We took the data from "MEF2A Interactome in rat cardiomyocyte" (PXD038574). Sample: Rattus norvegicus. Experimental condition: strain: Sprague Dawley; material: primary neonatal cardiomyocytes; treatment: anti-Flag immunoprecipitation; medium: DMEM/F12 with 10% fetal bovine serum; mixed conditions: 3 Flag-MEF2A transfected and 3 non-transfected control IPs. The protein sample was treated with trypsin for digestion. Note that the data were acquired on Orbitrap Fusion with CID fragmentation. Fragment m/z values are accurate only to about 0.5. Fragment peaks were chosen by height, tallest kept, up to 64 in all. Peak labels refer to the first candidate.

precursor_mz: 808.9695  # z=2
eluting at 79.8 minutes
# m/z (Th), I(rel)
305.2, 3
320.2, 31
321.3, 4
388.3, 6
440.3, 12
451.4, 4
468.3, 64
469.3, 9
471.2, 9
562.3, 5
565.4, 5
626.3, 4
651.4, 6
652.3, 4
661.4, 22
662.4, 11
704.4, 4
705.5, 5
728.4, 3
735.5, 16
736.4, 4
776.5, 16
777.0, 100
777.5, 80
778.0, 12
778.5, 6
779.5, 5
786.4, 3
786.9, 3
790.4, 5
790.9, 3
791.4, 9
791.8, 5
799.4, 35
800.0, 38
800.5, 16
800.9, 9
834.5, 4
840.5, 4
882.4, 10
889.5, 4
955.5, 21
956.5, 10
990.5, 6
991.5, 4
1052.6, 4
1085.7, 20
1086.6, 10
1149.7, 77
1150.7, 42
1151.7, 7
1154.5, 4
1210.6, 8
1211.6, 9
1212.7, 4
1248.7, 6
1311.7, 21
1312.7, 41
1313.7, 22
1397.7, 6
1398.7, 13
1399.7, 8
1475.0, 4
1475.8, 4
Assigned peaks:
m/z 440.3: a1
m/z 451.4: y1
m/z 468.3: b1
m/z 469.3: b1 isotope
m/z 661.4: y3-NH3
m/z 662.4: y3-NH3 isotope
m/z 735.5: y4
m/z 736.4: y4 isotope
m/z 800.0: precursor-H2O^2
m/z 834.5: y5
m/z 882.4: b5
m/z 1149.7: y8
m/z 1150.7: y8 isotope
Best candidate: [iTRAQ8plex]-YPM[Oxidation]AVGLNK[iTRAQ8plex] - high
Mods: an iTRAQ 8-plex tag on the N-terminus, oxidation on M3 and an iTRAQ 8-plex tag on K9
Chemical formula: C59[13C]14H121N17[15N]2O19S
Theoretical neutral mass: 1615.9217 Da
Share of listed intensity explained: 33%
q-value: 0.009
Stretches of unproven order: P2-A4, G6-N8